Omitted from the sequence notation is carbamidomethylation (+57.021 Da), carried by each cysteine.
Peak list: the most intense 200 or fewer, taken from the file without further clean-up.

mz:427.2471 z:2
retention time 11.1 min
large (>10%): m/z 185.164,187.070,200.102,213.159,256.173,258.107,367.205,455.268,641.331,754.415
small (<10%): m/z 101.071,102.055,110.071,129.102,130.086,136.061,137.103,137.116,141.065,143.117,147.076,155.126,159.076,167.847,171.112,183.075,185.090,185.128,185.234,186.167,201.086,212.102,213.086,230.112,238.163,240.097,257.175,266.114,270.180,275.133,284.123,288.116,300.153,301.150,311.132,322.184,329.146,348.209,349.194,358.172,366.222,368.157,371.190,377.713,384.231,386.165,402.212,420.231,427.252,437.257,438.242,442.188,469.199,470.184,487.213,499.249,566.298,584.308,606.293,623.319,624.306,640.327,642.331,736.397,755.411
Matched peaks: 155.126 y1+ +K[+8.0142], 256.173 y2+ +T, 384.231 y3+ +Q, 455.268 y4+ +A, 584.308 y5+ +E, 641.331 y6+ +G, 754.415 y7+ +L, 377.713 y7++, 213.159 b2+ +VL, 270.180 b3+ +G, 137.116 y1-H2O+, 238.163 y2-H2O+, 366.222 y3-H2O+, 367.205 y3-NH3+, 437.257 y4-H2O+, 438.242 y4-NH3+, 566.298 y5-H2O+, 623.319 y6-H2O+, 624.306 y6-NH3+, 736.397 y7-H2O+, 185.164 a2+, 143.117 internal-LG-CO, 159.076 internal-GE-CO, 171.112 internal-LG, 183.075 internal-EA-H2O, 187.070 internal-GE, 200.102 internal-AQ, 201.086 internal-EA, 212.102 internal-QT-H2O, 230.112 internal-QT, 240.097 internal-GEA-H2O, 258.107 internal-GEA, 300.153 internal-LGE, 301.150 internal-AQT, 311.132 internal-EAQ-H2O, 329.146 internal-EAQ, 371.190 internal-LGEA, 386.165 internal-GEAQ, 101.071 Q immonium, 102.055 E immonium, 186.167 a2+ isotope, 257.175 y2+ isotope, 642.331 y6+ isotope
Proposed sequence: VLGEAQTK[+8.0142] (99%)
Mass error: +0.0 ppm | Explained intensity: 88% | Bond coverage: 7 of 7 | Protein: Myb-binding protein 1A (MYBBP1A, Q9BQG0) | Residues: 1069-1076 | Taxon: Homo sapiens | Measured neutral mass: 852.480 Da

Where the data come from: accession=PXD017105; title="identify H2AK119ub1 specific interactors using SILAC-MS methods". Species of origin: Homo sapiens. Conditions of this sample: strain: HEK293T; material: nuclear extract pull-down; extract: mononucleosome pull-down, in-gel digest; bait: H2AK119ub1 mononucleosome and unmodified H2A mononucleosome mixed. Digestion enzyme: trypsin. These are HCD spectra acquired on Q Exactive.